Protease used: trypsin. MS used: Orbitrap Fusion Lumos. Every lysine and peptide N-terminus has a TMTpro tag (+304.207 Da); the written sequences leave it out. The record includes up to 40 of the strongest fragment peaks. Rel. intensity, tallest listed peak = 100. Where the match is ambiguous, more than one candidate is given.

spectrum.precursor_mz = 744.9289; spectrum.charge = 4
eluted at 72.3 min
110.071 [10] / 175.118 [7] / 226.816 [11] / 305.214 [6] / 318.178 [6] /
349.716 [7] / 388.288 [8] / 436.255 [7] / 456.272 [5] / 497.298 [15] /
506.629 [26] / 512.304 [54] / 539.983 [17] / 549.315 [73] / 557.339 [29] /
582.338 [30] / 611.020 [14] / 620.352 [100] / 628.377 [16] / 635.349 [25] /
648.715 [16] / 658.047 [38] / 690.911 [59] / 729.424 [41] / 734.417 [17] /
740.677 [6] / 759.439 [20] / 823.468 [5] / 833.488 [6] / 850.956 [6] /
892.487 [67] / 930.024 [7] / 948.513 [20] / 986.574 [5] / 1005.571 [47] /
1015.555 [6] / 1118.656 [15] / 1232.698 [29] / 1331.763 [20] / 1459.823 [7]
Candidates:
1) MAQVVDKHQVNILYTAPTAIR, secure, 99%
Mods: only the fixed ones | Theoretical neutral mass: 2975.6876 Da | Mass error: -0.4 ppm | Matched intensity: 82% | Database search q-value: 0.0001
Peaks accounted for:
110.071 [10] "immonium H" / 175.118 [7] "y1+" / 226.816 [11] "?" / 305.214 [6] "whole tag" / 318.178 [6] "?" /
349.716 [7] "?" / 388.288 [8] "?" / 436.255 [7] "b1+" / 456.272 [5] "?" / 497.298 [15] "?" /
506.629 [26] "b8+++" / 512.304 [54] "?" / 539.983 [17] "?" / 549.315 [73] "b9+++" / 557.339 [29] "y5+" /
582.338 [30] "b10+++" / 611.020 [14] "?" / 620.352 [100] "b11+++" / 628.377 [16] "y6+" / 635.349 [25] "b3+" /
648.715 [16] "?" / 658.047 [38] "b12+++" / 690.911 [59] "b7++" / 729.424 [41] "y7+" / 734.417 [17] "b4+" /
740.677 [6] "precursor-NH3++++" / 759.439 [20] "b8++" / 823.468 [5] "b9++" / 833.488 [6] "b5+" / 850.956 [6] "?" /
892.487 [67] "y8+" / 930.024 [7] "b11++" / 948.513 [20] "b6+" / 986.574 [5] "b12++" / 1005.571 [47] "y9+" /
1015.555 [6] "?" / 1118.656 [15] "y10+" / 1232.698 [29] "y11+" / 1331.763 [20] "y12+" / 1459.823 [7] "y13+"